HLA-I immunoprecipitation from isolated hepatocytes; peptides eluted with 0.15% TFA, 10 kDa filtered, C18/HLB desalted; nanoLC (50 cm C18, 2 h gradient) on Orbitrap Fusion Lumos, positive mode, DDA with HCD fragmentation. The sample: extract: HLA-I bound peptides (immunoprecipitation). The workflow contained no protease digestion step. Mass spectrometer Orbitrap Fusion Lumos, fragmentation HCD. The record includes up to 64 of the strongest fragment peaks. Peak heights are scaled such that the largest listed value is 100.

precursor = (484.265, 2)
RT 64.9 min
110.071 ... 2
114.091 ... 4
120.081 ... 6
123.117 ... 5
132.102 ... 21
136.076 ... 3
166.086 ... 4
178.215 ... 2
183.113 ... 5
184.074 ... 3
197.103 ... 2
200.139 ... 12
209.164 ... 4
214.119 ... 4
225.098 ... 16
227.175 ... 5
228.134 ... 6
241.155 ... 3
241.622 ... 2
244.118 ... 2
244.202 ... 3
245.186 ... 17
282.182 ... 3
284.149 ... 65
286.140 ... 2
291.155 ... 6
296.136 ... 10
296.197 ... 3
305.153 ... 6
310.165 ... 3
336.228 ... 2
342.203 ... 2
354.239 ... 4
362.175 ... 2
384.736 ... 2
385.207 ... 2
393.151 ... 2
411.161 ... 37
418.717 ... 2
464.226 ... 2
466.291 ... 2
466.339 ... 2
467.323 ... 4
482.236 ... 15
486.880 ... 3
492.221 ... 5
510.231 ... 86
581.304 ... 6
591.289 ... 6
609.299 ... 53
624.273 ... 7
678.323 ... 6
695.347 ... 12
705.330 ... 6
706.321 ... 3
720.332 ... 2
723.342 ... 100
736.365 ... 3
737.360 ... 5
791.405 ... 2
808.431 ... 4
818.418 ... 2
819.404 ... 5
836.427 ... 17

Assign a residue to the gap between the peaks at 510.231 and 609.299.
The gap is 99.068, which matches valine (V), residue mass 99.068.

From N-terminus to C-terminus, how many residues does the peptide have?
Number of residues: 9.

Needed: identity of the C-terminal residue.
The residue is leucine or isoleucine (L/I).

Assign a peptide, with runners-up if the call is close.
SHADVVNLL
ID confidence: near certain

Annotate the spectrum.
m/z 132.10: y1
m/z 245.19: y2
m/z 225.10: b2
m/z 296.14: b3
m/z 411.16: b4
m/z 510.23: b5
m/z 609.30: b6
m/z 305.15: b6²⁺
m/z 723.34: b7
m/z 362.18: b7²⁺
m/z 836.43: b8
m/z 418.72: b8²⁺
m/z 114.09: y1-H2O
m/z 227.18: y2-H2O
m/z 342.20: y3-NH3
m/z 393.15: b4-H2O
m/z 492.22: b5-H2O
m/z 591.29: b6-H2O
m/z 705.33: b7-H2O
m/z 706.32: b7-NH3
m/z 818.42: b8-H2O
m/z 819.40: b8-NH3
m/z 197.10: a2
m/z 482.24: a5
m/z 581.30: a6
m/z 695.35: a7
m/z 808.43: a8
m/z 200.14: internal NL-CO
m/z 214.12: internal VN
m/z 228.13: internal NL
m/z 286.14: internal ADV
m/z 385.21: internal ADVV
m/z 110.07: H immonium

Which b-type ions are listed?
b2, b3, b4, b5, b6, b7 and b8.